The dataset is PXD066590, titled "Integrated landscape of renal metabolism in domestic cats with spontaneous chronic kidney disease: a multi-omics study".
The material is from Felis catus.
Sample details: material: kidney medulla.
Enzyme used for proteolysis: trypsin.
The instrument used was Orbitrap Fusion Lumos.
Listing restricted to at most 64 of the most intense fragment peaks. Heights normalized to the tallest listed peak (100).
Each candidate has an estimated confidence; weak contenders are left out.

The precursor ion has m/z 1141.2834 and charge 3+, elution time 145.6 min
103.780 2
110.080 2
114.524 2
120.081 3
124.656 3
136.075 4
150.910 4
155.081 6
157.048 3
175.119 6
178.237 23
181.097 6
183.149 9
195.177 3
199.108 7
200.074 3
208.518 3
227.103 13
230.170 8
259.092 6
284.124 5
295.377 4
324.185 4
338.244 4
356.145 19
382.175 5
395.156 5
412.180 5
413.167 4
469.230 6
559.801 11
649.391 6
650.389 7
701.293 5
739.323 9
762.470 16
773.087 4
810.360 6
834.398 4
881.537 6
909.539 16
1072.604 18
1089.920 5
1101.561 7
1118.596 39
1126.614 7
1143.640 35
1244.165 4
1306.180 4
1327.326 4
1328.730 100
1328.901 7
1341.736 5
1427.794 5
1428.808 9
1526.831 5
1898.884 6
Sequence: QYK(tmt)LFYAPTAGGPEELVPIPGNTNYAILR (probable)
Mods: a TMT 6/10/11-plex tag on K3
Monoisotopic mass: 3420.8285 Da
Intensity explained: 69%
Bonds covered: 11 of 28
Protein's organism: Felis catus
Neutral mass: 3420.828 Da
Residues whose order the peaks leave open: Q1-K3, P8-T9, A10-G12, P13-L16, P18-I19, P20-L28
Matched peaks: 120.081 (Imm-F); 136.075 (Imm-Y); 155.081 (internal-GP); 175.119 (y(1)); 181.097 (internal-PT-18); 199.108 (internal-PT); 227.103 (internal-PE); 230.170 (whole tag); 259.092 (internal-EE); 284.124 (internal-GPE); 356.145 (internal-PEE); 382.175 (internal-FYA); 413.167 (internal-GPEE); 469.230 (internal-PEEL); 559.801 (y(10)(2+)); 649.391 (b(3)); 762.470 (b(4)); 909.539 (b(5)); 1072.604 (b(6)); 1101.561 (y(10)-17); 1118.596 (y(10)); 1126.614 (b(7)-17); 1143.640 (b(7)); 1328.730 (y(12)); 1341.736 (b(9)); 1427.794 (y(13)); 1526.831 (b(12))